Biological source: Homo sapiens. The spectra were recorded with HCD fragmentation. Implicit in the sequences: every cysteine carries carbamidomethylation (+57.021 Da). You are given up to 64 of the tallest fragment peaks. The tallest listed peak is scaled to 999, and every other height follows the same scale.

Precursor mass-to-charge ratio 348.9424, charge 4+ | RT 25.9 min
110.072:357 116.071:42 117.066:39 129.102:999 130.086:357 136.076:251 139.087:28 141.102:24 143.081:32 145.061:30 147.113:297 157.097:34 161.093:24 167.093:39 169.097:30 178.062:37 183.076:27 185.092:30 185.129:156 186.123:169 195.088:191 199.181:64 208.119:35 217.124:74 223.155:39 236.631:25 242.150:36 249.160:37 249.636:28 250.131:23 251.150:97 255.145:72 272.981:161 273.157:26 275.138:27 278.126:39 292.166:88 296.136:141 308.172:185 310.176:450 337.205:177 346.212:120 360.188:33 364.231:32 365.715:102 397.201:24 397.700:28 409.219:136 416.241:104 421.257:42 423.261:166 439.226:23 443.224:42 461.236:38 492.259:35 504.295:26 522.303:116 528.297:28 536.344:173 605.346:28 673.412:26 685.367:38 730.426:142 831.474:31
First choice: SGKSTTTGHLIYK
How sure: secure
Theoretical neutral mass: 1391.7409 Da
Share of listed intensity explained: 77%
Observed mass: 1391.740 Da
Marked peaks:
- immonium H, 110.072
- a(2)+, 117.066
- y(1)-H2O+, 129.102
- y(1)-NH3+, 130.086
- immonium Y, 136.076
- b(2)+, 145.061
- y(1)+, 147.113
- int. GH-CO, 167.093
- int. GK, 186.123
- int. GH, 195.088
- int. HL-CO, 223.155
- int. HL, 251.150
- b(3)-H2O+, 255.145
- b(3)+, 273.157
- int. TGH-H2O, 278.126
- y(2)-H2O+, 292.166
- int. TGH, 296.136
- int. GHL, 308.172
- y(2)+, 310.176
- y(5)++, 337.205
- b(4)+, 360.188
- y(6)++, 365.715
- int. TGHL, 409.219
- y(7)++, 416.241
- int. GHLI, 421.257
- y(3)+, 423.261
- b(5)-H2O+, 443.224
- b(5)+, 461.236
- y(4)+, 536.344
- y(6)+, 730.426
- y(7)+, 831.474